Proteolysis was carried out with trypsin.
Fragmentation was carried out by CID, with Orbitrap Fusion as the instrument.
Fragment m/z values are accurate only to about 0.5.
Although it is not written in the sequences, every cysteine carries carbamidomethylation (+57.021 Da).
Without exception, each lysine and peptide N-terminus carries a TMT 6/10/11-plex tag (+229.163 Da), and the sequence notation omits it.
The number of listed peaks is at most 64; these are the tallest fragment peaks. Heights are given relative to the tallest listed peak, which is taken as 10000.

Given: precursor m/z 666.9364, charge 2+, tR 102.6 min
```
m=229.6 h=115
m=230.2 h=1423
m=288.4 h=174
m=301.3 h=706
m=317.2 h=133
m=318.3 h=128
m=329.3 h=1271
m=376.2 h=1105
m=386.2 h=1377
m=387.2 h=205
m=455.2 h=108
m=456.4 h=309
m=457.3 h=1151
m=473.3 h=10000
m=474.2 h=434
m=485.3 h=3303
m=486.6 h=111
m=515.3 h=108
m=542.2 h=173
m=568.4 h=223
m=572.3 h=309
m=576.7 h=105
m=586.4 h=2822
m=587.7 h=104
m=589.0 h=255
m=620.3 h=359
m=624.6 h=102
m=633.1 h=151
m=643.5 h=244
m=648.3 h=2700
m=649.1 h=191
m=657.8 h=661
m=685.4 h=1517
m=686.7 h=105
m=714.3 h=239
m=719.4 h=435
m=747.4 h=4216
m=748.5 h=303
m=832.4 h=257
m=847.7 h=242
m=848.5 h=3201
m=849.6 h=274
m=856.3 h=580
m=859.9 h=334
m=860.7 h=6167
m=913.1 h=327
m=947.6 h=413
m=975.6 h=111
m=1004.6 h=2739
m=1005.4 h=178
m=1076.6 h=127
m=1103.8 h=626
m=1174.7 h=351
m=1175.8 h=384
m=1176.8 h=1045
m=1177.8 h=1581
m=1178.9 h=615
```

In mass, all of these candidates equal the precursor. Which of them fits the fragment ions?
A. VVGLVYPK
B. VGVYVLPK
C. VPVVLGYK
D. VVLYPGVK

Candidate B.

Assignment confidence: 99%
Marked peaks: 301.3: a1, 329.3: b1, 376.2: y1, 386.2: b2, 387.2: b2 iso1, 456.4: y2-NH3, 457.3: a3, 473.3: y2, 474.2: y2 iso1, 485.3: b3, 568.4: y3-H2O, 586.4: y3, 620.3: a4, 648.3: b4, 649.1: b4 iso1, 657.8: precursor-H2O(2+), 685.4: y4, 719.4: a5, 747.4: b5, 748.5: b5 iso1, 832.4: a6, 848.5: y5, 849.6: y5 iso1, 860.7: b6, 947.6: y6, 1004.6: y7, 1005.4: y7 iso1